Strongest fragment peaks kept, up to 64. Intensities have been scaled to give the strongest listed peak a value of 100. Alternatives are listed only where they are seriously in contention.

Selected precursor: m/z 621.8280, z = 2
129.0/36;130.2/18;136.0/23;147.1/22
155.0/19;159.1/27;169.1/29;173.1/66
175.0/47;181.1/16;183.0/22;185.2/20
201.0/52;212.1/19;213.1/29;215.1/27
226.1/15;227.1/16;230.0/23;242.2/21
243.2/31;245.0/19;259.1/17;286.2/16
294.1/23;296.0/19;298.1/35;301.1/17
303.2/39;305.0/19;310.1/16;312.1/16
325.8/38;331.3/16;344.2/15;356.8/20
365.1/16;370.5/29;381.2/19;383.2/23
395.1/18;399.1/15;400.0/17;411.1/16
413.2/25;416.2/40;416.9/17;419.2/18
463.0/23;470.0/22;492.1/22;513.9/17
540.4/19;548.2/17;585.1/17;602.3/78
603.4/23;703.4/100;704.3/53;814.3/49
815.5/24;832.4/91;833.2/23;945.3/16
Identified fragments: imm. W (159.1) | y1 (175.0) | b3 (298.1) | y2 (303.2) | a4 (383.2) | b4 (411.1) | y3 (416.2) | y4 (602.3) | y4 M+1 (603.4) | y5 (703.4) | y5 M+1 (704.3) | y6 (832.4) | y6 M+1 (833.2) | y7 (945.3)
Peptide call: (-nh3)-QVSLETWLQR - 0.99
PTMs: ammonia loss on the N-terminus
Mass error: +0.8 ppm
Share of listed intensity explained: 35%
Cleavages seen: 7 of 9
Neutral mass: 1241.641 Da
Residues whose order the peaks leave open: Q1-S3

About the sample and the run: Sample species: Rattus norvegicus. Ventral tegmental area tissue was lysed in RIPA buffer; 100 µg protein was run on SDS-PAGE, each lane cut into 7 slices, in-gel trypsin digested and C18 desalted. NanoLC-ESI-MS/MS in positive mode on an Orbitrap Fusion Lumos; label-free quantification in Progenesis QI. Experimental condition: strain: Sprague Dawley; material: ventral tegmental area tissue; extract: RIPA lysate, SDS-PAGE in-gel trypsin digest. What were the spectra measured on? Orbitrap Fusion Lumos. MS2 resolution: low (0.5 m/z tolerance).